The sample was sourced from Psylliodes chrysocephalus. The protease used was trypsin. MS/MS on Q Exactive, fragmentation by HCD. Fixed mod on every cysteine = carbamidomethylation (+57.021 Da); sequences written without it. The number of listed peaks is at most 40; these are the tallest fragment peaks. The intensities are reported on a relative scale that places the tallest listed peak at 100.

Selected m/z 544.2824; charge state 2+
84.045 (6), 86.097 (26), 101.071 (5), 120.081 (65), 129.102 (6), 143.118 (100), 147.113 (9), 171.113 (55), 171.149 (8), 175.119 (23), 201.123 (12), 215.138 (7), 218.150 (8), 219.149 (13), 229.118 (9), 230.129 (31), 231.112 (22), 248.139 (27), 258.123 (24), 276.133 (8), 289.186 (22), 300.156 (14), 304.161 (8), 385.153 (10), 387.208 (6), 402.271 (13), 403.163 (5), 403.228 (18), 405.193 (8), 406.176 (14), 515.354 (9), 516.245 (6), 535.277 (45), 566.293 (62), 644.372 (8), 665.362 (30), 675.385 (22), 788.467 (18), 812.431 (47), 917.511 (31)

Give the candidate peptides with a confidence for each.
QFFVYVER
Confidence: 99%

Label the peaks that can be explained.
84.05 -> Imm-E-18; 101.07 -> a1; 120.08 -> Imm-F; 175.12 -> y1; 201.12 -> internal-VE-28; 229.12 -> internal-VE; 248.14 -> a2; 258.12 -> b2-18; 276.13 -> b2; 304.16 -> y2; 403.23 -> y3; 405.19 -> b3-18; 406.18 -> b3-17; 535.28 -> p-18^2; 566.29 -> y4; 665.36 -> y5; 812.43 -> y6
Further peaks fit a co-eluting peptide: AVELCLIAAK, 2+, precursor 544.31. Ions: 147.11 -> y1; 171.11 -> b2; 218.15 -> y2; 289.19 -> y3; 300.16 -> b3; 402.27 -> y4; 515.35 -> y5; 675.39 -> y6; 788.47 -> y7; 917.51 -> y8